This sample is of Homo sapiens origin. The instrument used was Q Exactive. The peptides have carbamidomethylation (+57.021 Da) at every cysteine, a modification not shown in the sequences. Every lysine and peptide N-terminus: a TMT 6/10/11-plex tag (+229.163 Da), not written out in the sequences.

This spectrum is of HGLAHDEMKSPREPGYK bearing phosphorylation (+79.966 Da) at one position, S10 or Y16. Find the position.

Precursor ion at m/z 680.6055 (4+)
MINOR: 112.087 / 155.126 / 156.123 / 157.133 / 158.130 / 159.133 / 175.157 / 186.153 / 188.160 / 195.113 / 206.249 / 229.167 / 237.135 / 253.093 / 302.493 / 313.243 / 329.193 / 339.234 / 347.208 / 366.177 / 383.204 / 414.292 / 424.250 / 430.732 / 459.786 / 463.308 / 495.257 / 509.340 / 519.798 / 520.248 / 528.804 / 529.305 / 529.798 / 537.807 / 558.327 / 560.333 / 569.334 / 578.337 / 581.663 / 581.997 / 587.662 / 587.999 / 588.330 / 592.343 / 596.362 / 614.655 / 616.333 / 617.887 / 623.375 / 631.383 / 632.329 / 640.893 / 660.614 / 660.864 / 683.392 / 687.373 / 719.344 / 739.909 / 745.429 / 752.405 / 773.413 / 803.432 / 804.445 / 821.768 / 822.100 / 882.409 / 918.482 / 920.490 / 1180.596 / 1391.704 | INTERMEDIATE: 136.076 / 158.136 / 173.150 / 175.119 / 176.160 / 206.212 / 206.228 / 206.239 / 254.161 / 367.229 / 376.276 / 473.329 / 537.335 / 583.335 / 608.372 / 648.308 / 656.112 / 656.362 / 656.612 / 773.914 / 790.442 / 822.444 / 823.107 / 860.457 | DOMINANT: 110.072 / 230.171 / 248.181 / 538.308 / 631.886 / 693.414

The modification resides on S10; written in full, HGLAHDEMKS(ph)PREPGYK. S10 accounts for y7²⁺ at 538.308, y3 at 596.362 and y4 at 693.414, which Y16 cannot do.

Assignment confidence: near certain, 99%
Identified fragments: cleaved tag at 230.171, y7²⁺ at 538.308, y4 at 693.414, imm. H at 110.072, b10-H3PO4²⁺ at 773.914, y1 at 376.276, b6 at 860.457, parent-H3PO4⁴⁺+i at 656.362, b4 at 608.372, b3 at 537.335, b1 at 367.229, parent-H3PO4⁴⁺+2i at 656.612, imm. Y at 136.076, parent-H3PO4⁴⁺ at 656.112, y5-H2O at 804.445, b2 at 424.250, a1 at 339.234, y7-H2O²⁺ at 529.305, y3 at 596.362, imm. R-NH3 at 112.087, PRE internal at 383.204, b6²⁺ at 430.732, a3 at 509.340, b5 at 745.429, y4²⁺ at 347.208, b7²⁺ at 495.257, y7-NH3²⁺ at 529.798